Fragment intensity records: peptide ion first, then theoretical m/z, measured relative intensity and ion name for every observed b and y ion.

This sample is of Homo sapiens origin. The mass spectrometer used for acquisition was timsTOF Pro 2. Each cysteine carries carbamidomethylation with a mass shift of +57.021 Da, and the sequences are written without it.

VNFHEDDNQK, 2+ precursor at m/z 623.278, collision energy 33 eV
627.289=652 (b_5)
742.315=182 (b_6)
885.370=999 (y_7)
971.385=739 (b_8)
1032.438=573 (y_8)

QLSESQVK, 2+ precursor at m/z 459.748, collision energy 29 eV
246.181=538 (y_2)
374.240=353 (y_3)
461.272=834 (y_4)
545.257=234 (b_5)
590.314=392 (y_5)
677.346=999 (y_6)
772.384=366 (b_7)
790.430=531 (y_7)

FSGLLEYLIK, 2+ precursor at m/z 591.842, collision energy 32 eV
373.281=999 (y_3)
405.213=769 (b_4)
536.344=868 (y_4)
665.387=697 (y_5)
778.471=868 (y_6)
891.555=223 (y_7)
948.576=986 (y_8)
1035.609=624 (y_9)

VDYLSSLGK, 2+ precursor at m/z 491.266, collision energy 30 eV
317.218=999 (y_3)
404.250=823 (y_4)
491.250=900 (b_4)
491.282=694 (y_5)
578.282=572 (b_5)
604.366=679 (y_6)
767.430=572 (y_7)
882.457=785 (y_8)

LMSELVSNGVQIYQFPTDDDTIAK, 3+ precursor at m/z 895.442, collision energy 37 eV
245.132=247 (b_2)
332.164=271 (b_3)
461.206=452 (b_4)
488.235=999 (y_9^2)
547.309=160 (y_5)
561.769=439 (y_10^2)
574.291=306 (b_5)
673.359=400 (b_6)
707.330=324 (y_12^2)
760.391=460 (b_7)
763.872=609 (y_13^2)
777.362=306 (y_7)
827.902=334 (y_14^2)
874.434=299 (b_8)
878.410=320 (y_8)
931.455=240 (b_9)
962.968=129 (y_17^2)
975.463=522 (y_9)
1030.524=157 (b_10)
1056.018=317 (y_19^2)
1122.531=292 (y_10)
1158.582=191 (b_11)
1250.590=209 (y_11)
1271.666=240 (b_12)
1413.653=188 (y_12)
1434.730=376 (b_13)

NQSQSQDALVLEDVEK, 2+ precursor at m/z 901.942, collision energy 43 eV
330.141=443 (b_3)
458.199=754 (b_4)
490.251=407 (y_4)
545.231=539 (b_5)
619.293=610 (y_5)
673.290=347 (b_6)
732.377=520 (y_6)
788.317=455 (b_7)
831.446=999 (y_7)
859.354=347 (b_8)
944.530=425 (y_8)
972.438=801 (b_9)
1015.567=329 (y_9)
1258.652=634 (y_11)
1345.685=245 (y_12)
1473.743=490 (y_13)
1560.775=269 (y_14)

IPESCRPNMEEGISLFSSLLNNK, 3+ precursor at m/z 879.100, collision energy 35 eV
340.187=328 (b_3)
375.199=712 (y_3)
488.283=343 (y_4)
561.811=384 (y_10^2)
601.367=502 (y_5)
607.768=522 (b_10^2)
672.290=599 (b_11^2)
688.399=476 (y_6)
700.800=446 (b_12^2)
757.342=287 (b_13^2)
775.431=553 (y_7)
800.858=999 (b_14^2)
857.400=451 (b_15^2)
922.499=850 (y_8)
946.975=538 (y_17^2)
974.451=364 (b_17^2)
1035.583=753 (y_9)
1122.615=302 (y_10)
1131.051=512 (b_20^2)
1235.699=410 (y_11)
1400.593=230 (b_12)
1550.806=179 (y_14)

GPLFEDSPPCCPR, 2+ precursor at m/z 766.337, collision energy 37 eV
272.172=819 (y_2)
415.234=528 (b_4)
544.277=965 (b_5)
689.286=477 (y_5)
746.336=943 (b_7)
786.339=999 (y_6)
873.371=511 (y_7)
988.398=196 (y_8)
1117.440=281 (y_9)
1260.502=539 (b_11)
1264.509=180 (y_10)
1377.593=533 (y_11)

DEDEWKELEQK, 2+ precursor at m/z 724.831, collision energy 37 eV
360.104=999 (b_3)
404.214=612 (y_3)
489.146=989 (b_4)
517.298=471 (y_4)
646.341=497 (y_5)
675.226=256 (b_5)
774.436=962 (y_6)
932.363=361 (b_7)
960.515=575 (y_7)
1045.447=434 (b_8)
1174.490=319 (b_9)
1204.584=277 (y_9)

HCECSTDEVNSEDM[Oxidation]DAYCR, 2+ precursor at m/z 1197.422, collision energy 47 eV
335.150=999 (y_2)
831.312=958 (y_6)
890.277=862 (b_7)
1019.319=698 (b_8)
1075.382=684 (y_8)
1118.388=698 (b_9)
1276.457=301 (y_10)
1375.525=657 (y_11)

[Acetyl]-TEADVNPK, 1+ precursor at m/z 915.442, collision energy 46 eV
244.166=339 (y_2)
273.108=970 (b_2)
344.145=281 (b_3)
457.277=643 (y_4)
459.172=390 (b_4)
558.241=999 (b_5)
572.304=597 (y_5)
643.341=459 (y_6)

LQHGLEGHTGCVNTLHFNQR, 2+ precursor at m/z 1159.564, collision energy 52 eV
379.209=767 (b_3)
417.220=959 (y_3)
701.348=908 (y_5)
872.437=717 (b_8)
915.480=999 (y_7)

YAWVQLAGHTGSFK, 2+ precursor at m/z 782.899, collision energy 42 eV
421.187=805 (b_3)
539.282=708 (y_5)
733.363=582 (y_7)
804.400=766 (y_8)
917.484=844 (y_9)
1045.542=630 (y_10)
1144.611=999 (y_11)